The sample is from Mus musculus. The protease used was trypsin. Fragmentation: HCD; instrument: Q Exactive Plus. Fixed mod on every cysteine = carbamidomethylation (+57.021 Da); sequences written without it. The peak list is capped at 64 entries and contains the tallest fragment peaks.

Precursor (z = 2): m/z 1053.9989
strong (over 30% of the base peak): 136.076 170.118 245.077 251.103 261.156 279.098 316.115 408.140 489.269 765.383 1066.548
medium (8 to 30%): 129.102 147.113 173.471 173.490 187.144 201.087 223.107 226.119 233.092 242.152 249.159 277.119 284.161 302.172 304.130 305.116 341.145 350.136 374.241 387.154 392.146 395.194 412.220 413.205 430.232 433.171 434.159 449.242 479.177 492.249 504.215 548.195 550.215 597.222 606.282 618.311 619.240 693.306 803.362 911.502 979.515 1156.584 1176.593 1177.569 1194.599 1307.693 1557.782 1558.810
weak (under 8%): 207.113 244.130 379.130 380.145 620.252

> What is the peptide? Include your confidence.
YDEAASYIQSK[hydroxyisobutyryl]FEDLNK (fairly high, 90%)

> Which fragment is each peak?
129.102: y_1-H2O, 136.076: Imm-Y, 147.113: y_1, 201.087: int. EA, 242.152: int. IQ, 244.130: y_2-NH3, 245.077: int. DE, 251.103: a_2, 261.156: y_2, 277.119: int. FE, 279.098: b_2, 284.161: int. SK[hydroxyisobutyryl]-H2O, 302.172: int. SK[hydroxyisobutyryl], 316.115: int. DEA, 374.241: y_3, 380.145: a_3, 387.154: int. DEAA, 392.146: int. FED, 408.140: b_3, 412.220: int. QSK[hydroxyisobutyryl]-H2O, 430.232: int. QSK[hydroxyisobutyryl], 449.242: int. SK[hydroxyisobutyryl]F, 479.177: b_4, 489.269: y_4, 492.249: int. SYIQ, 550.215: b_5, 606.282: int. K[hydroxyisobutyryl]FED, 618.311: y_5, 619.240: b_6-H2O, 765.383: y_6, 979.515: y_7, 1066.548: y_8, 1176.593: y_9-H2O, 1177.569: y_9-NH3, 1194.599: y_9, 1307.693: y_10, 1557.782: y_12

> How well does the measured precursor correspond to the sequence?
+1.9 ppm, based on a calculated m/z of 1053.9969.

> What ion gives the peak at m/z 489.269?
m/z 489.269 is due to y_4, that is, the last 4 residues (DLNK), charge 1+.

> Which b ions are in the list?
b2, b3, b4 and b5.

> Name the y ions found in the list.
y1, y2, y3, y4, y5, y6, y7, y8, y9, y10 and y12.